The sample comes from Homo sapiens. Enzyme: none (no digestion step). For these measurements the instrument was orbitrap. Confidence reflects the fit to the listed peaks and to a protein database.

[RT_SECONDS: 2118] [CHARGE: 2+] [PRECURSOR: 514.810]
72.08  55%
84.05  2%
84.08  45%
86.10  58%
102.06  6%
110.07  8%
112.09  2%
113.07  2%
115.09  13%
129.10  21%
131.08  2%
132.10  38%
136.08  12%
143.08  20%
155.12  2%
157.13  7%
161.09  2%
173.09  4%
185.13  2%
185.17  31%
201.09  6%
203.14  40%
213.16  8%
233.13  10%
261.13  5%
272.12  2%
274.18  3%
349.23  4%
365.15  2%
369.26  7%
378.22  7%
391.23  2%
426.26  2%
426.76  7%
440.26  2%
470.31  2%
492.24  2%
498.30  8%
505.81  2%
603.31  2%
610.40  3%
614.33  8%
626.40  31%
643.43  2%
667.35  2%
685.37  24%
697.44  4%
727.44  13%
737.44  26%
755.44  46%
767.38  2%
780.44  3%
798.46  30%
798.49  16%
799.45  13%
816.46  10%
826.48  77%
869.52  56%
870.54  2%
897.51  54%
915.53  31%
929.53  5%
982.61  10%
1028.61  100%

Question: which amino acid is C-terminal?
L/I (leucine or isoleucine).

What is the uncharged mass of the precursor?
1027.605 Da, where the mass equals 2 times (m/z − 1.00728).

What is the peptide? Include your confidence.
{"VLREKEAAL": "99%"}

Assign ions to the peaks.
72.08  V immonium
84.05  E-H2O immonium
84.08  K-NH3 immonium
86.10  L/I immonium
102.06  E immonium
112.09  R-NH3 immonium
115.09  int(AA-CO)
132.10  y1
143.08  int(AA)
173.09  int(EA-CO)
185.13  y2-H2O
185.17  a2
201.09  int(EA)
203.14  y2
213.16  b2
272.12  int(EAA)
274.18  y3
369.26  b3
378.22  b6(2+)
440.26  b8-H2O(2+)
470.31  a4
498.30  b4
505.81  prec-H2O(2+)
626.40  b5
737.44  b6-H2O
755.44  b6
798.49  a7
816.46  y7
826.48  b7
869.52  a8
897.51  b8
929.53  y8
1028.61  prec

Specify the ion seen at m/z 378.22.
The ion at m/z 378.22 is b6(2+), corresponding to the first 6 residues (VLREKE), charge 2+.

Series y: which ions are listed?
y1, y2, y3, y7 and y8.

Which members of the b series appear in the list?
b2, b3, b4, b5, b6, b7 and b8.